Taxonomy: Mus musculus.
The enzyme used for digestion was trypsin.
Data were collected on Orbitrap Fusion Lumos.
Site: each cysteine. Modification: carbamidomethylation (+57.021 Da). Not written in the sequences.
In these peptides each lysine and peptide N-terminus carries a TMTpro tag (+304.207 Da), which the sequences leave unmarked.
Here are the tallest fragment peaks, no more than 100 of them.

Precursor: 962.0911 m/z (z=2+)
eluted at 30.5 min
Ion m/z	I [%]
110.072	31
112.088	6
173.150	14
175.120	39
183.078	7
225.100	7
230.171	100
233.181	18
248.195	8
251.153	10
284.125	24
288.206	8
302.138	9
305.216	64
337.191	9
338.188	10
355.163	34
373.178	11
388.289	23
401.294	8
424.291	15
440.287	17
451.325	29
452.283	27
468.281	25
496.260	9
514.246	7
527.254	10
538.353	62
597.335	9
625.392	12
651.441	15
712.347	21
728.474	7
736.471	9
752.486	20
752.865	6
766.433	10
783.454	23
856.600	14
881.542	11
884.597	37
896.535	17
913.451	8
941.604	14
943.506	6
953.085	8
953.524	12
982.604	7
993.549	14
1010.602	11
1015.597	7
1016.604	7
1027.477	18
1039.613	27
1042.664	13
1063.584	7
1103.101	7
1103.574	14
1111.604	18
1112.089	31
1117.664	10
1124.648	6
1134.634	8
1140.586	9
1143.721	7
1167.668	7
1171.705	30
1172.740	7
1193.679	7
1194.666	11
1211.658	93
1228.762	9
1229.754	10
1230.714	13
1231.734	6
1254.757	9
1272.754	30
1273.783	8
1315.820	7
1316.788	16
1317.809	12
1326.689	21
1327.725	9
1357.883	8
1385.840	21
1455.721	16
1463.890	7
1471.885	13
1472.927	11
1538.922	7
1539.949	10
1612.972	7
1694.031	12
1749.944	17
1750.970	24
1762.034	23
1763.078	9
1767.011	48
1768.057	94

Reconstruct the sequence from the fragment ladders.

Taking the precursor at m/z 962.0911 with its charge of 2+, we get a neutral mass of 1922.168 Da.

From a start of water plus a proton (19.018), the y ions read from the C-terminal end:
y1 451.325: +432.307 = K(+304.21)
y2 538.353: +87.028 = S
y3 651.441: +113.088 = L/I
y4 752.486: +101.045 = T
y5 881.542: +129.056 = E
y7 1039.613: +158.071 = possibly A + S, or G + T (order not shown)
End of the y ladder to MH+: 883.56 = possibly F + K(+304.21), or K(+304.21) + M(+15.99), after taking off the terminal +304.21 (order not shown)

b fragments, read from the N-terminus, starting with one proton (1.007):
b1 452.283: +451.276 = F with the terminal +304.21
b2 884.597: +432.314 = K(+304.21)
b3 941.604: +57.007 = G
b4 1042.664: +101.060 = T
b5 1171.705: +129.041 = E
b6 1272.754: +101.049 = T
b7 1385.840: +113.086 = L/I
Gap from the last b ion to MH+ - H2O: 519.32 = possibly K(+304.21) + S (order not shown)

The match is FKGTETISK (calculated mass 1922.166 Da). Telling L from I takes more than these masses.

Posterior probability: 99%
What each peak is: 305.22: whole tag, 424.29: a1, 451.33: y1, 452.28: b1, 538.35: y2, 651.44: y3, 736.47: y8^2, 752.49: y4, 856.60: a2, 881.54: y5, 884.60: b2, 941.60: b3, 953.09: prec-H2O^2, 1039.61: y7, 1042.66: b4, 1171.71: b5, 1254.76: b6-H2O, 1272.75: b6, 1385.84: b7, 1471.89: y8